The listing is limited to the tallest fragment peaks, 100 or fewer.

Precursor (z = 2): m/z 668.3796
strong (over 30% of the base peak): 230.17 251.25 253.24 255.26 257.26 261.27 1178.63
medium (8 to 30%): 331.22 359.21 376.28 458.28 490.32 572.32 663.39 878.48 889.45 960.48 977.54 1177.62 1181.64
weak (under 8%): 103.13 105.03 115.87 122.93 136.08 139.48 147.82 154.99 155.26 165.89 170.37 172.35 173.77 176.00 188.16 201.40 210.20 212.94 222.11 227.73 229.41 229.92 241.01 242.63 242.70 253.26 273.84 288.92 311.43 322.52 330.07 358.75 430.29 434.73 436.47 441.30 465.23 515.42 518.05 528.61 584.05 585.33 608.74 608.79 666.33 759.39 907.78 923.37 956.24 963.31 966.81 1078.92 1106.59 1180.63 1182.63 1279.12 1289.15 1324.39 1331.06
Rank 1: [TMT6plex]-EVNTSEAK[TMT6plex]
Estimated probability: 90%
Formula: C51[13C]8H100N12[15N]2O20
Mass error: -0.1 ppm
Backbone bonds with an ion: 6 of 7
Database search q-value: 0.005
Peak identities: 376.28 (y1) | 663.39 (y4) | 878.48 (y6) | 977.54 (y7) | 359.21 (b1) | 458.28 (b2) | 572.32 (b3) | 889.45 (b6) | 960.48 (b7) | 331.22 (a1) | 430.29 (a2) | 230.17 (intact tag)

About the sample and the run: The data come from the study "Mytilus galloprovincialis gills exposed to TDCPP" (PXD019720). Source species: Mytilus galloprovincialis. Sample details: run type: fraction series; material: gills; mixed conditions: control, solvent control (acetone) and TDCPP 10 µg/L at 7 and 28 days; extract: high pH reversed-phase peptide fraction; fraction: fraction 2. Enzyme used for proteolysis: trypsin. MS/MS acquired on LTQ Orbitrap Elite.